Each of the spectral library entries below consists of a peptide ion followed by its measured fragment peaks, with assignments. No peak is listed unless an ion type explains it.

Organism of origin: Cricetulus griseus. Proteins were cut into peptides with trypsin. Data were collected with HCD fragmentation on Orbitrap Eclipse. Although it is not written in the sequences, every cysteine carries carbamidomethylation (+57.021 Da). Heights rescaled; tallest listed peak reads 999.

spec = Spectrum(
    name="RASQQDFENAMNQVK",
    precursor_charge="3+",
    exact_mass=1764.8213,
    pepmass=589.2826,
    ions={147.113: (87, "y1"), 228.146: (86, "b2"), 243.109: (63, "int NQ"), 244.093: (85, "int QD"), 246.182: (56, "y2"), 277.119: (71, "int FE"), 286.152: (59, "b5^2"), 315.178: (90, "b3"), 335.152: (63, "b6-17^2"), 343.665: (126, "b6^2"), 357.214: (63, "y3-17"), 374.150: (53, "int MNQ"), 443.237: (311, "b4"), 488.284: (218, "y4"), 571.296: (194, "b5"), 574.262: (150, "b10^2"), 619.325: (374, "y5"), 669.297: (135, "b6-17"), 686.323: (999, "b6"), 690.361: (266, "y6"), 787.377: (103, "y7-17"), 804.405: (492, "y7"), 833.392: (300, "b7"), 915.436: (64, "y8-18"), 916.424: (134, "y8-17"), 933.447: (252, "y8"), 962.435: (232, "b8"), 1080.515: (69, "y9")}
)
Estimated confidence: confident, 99%

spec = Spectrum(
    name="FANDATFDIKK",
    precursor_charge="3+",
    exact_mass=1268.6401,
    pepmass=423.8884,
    ions={120.081: (999, "immonium F"), 129.102: (246, "y1-18"), 130.086: (47, "y1-17"), 147.113: (106, "y1"), 159.077: (27, "int DA-28"), 186.088: (53, "int AN"), 187.072: (23, "int DA"), 191.118: (218, "a2"), 194.650: (25, "y3^2"), 201.124: (132, "int DI-28"), 202.083: (35, "int ND-28"), 219.113: (106, "b2"), 229.119: (37, "int DI"), 230.078: (115, "int ND"), 242.187: (47, "int IK"), 257.198: (29, "y2-18"), 263.103: (28, "int FD"), 275.208: (141, "y2"), 301.115: (130, "int AND"), 325.698: (39, "y5^2"), 333.156: (25, "b3"), 364.151: (62, "int TFD"), 372.152: (20, "int ANDA"), 376.222: (26, "y6^2"), 388.293: (117, "y3"), 435.188: (27, "int DATF"), 448.183: (87, "b4"), 469.253: (25, "y8^2"), 503.320: (157, "y4"), 504.279: (32, "int FDIK"), 517.764: (34, "y9-17^2"), 519.221: (19, "b5"), 526.276: (45, "y9^2"), 561.794: (44, "y10^2"), 650.388: (189, "y5"), 751.435: (177, "y6"), 804.462: (20, "y7-18"), 822.473: (120, "y7"), 919.489: (20, "y8-18"), 937.499: (97, "y8")}
)
Estimated confidence: confident, 99%

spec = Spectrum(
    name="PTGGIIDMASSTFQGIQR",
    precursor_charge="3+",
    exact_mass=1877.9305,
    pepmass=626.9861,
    ions={175.119: (413, "y1"), 199.108: (124, "b2"), 303.178: (207, "y2"), 318.112: (357, "int DMA"), 341.219: (124, "int GGII"), 398.240: (155, "a5"), 426.235: (338, "b5"), 473.283: (933, "y4"), 539.320: (264, "b6"), 584.315: (132, "y5-17"), 601.342: (821, "y5"), 654.346: (999, "b7"), 748.410: (893, "y6"), 785.386: (378, "b8"), 849.458: (451, "y7"), 856.423: (194, "b9"), 936.492: (293, "y8"), 1023.521: (541, "y9"), 1094.558: (139, "y10")}
)
Estimated confidence: confident, 99%

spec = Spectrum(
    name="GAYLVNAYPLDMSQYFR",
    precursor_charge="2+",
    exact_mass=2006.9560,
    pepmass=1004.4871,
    ions={175.119: (760, "y1"), 292.129: (369, "b3"), 376.223: (123, "int YLV"), 377.220: (125, "a4"), 405.215: (210, "b4"), 831.386: (214, "y6"), 1156.546: (999, "y9"), 1319.611: (298, "y10"), 1390.653: (207, "y11"), 1504.689: (610, "y12"), 1603.754: (154, "y13")}
)
Estimated confidence: confident, 99%

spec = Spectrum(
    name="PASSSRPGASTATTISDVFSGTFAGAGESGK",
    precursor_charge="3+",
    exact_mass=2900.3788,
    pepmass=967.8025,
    ions={169.097: (120, "b2"), 256.129: (102, "b3"), 291.166: (178, "y3"), 302.134: (84, "int SDV"), 477.231: (273, "y5"), 526.760: (77, "b12-18^2"), 535.765: (117, "b12^2"), 536.268: (123, "b12^2+i"), 548.268: (116, "y6"), 577.285: (160, "b13-18^2"), 586.293: (345, "b6"), 605.290: (507, "y7"), 627.808: (648, "b14-18^2"), 628.309: (654, "b14-18^2+i"), 636.813: (212, "b14^2"), 676.327: (359, "y8"), 684.350: (167, "b15-18^2"), 684.851: (245, "b15-18^2+i"), 693.355: (107, "b15^2"), 736.870: (85, "b16^2"), 737.373: (122, "b16^2+i"), 785.380: (214, "b17-18^2"), 785.881: (311, "b17-18^2+i"), 794.385: (590, "b17^2"), 794.886: (999, "b17^2+i"), 811.409: (88, "b9"), 823.395: (275, "y9"), 843.919: (170, "b18^2"), 844.420: (278, "b18^2+i"), 924.444: (170, "y10"), 981.465: (621, "y11"), 999.486: (103, "b11"), 1050.485: (81, "y12-18"), 1068.497: (768, "y12"), 1171.570: (141, "b13"), 1197.556: (105, "y13-18"), 1215.565: (855, "y13"), 1254.610: (93, "b14-18"), 1255.610: (124, "b14-18+i"), 1272.620: (154, "b14"), 1314.634: (135, "y14"), 1315.637: (172, "y14+i"), 1385.704: (114, "b15"), 1386.707: (141, "b15+i"), 1429.660: (127, "y15"), 1430.662: (201, "y15+i"), 1516.693: (305, "y16"), 1517.695: (412, "y16+i"), 1587.765: (123, "b17"), 1588.765: (132, "b17+i")}
)
Estimated confidence: confident, 99%